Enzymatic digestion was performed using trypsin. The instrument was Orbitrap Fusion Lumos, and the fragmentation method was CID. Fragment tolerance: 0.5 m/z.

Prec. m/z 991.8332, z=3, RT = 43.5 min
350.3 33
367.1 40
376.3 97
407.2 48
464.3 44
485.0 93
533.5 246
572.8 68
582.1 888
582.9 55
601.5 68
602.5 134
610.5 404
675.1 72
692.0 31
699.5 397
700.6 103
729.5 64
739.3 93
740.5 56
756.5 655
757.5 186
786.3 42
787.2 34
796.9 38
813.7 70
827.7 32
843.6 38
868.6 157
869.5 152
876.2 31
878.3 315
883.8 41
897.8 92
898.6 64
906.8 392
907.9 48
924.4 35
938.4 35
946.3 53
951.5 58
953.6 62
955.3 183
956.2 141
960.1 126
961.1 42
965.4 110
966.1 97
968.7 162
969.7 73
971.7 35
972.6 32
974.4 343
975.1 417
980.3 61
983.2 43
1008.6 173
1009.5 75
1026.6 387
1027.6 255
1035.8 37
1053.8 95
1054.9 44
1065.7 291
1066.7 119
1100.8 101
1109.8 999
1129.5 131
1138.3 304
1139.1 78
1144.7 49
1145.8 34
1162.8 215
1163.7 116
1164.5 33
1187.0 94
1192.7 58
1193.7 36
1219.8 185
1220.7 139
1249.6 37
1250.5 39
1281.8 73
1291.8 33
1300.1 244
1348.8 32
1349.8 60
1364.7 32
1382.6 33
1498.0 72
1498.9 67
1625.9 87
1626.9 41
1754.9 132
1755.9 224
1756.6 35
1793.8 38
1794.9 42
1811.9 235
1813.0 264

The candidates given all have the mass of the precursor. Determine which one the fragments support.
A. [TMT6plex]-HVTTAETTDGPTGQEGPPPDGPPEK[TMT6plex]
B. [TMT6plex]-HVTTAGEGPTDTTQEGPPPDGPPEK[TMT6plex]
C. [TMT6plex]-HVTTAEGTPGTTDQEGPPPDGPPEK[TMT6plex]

Option: C; peptide: [TMT6plex]-HVTTAEGTPGTTDQEGPPPDGPPEK[TMT6plex]. Counting the matched b and y ions gives 31 for A, 31 for B and 38 for C.

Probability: 99%
What each peak is: b20 2+ at 1109.8 | y9 2+ at 582.1 | y5 at 756.5 | y10 2+ at 610.5 | y4 at 699.5 | b16 2+ at 906.8 | b8 at 1026.6 | y17 2+ at 974.4 | b15 2+ at 878.3 | b21 2+ at 1138.3 | y8 at 1065.7 | b16 isotope at 1813.0 | b8 isotope at 1027.6 | y8 2+ at 533.5 | b16 at 1811.9 | y9 at 1162.8 | y5 isotope at 757.5 | y10 at 1219.8 | b17 2+ at 955.3 | b8-H2O at 1008.6 | y7 at 968.7 | b6 at 868.6 | y10 isotope at 1220.7 | y3 at 602.5 | b15 at 1754.9 | y8 isotope at 1066.7 | y9 isotope at 1163.7 | y4 isotope at 700.6 | b20-H2O 2+ at 1100.8 | y1 at 376.3 | y19 2+ at 1053.8 | b22 2+ at 1187.0 | y7 2+ at 485.0 | y12 2+ or b5 at 739.3 | y15 2+ or b16-H2O 2+ at 897.8 | b14 at 1625.9 | b8-H2O isotope at 1009.5 | b11 at 1281.8 | y7 isotope at 969.7 | y11 2+ at 675.1 | b13 at 1498.0 | b14 2+ at 813.7 | b13 isotope at 1498.9 | b14 isotope at 1626.9 | y4 2+ at 350.3 | y11 at 1348.8 | b12 2+ at 692.0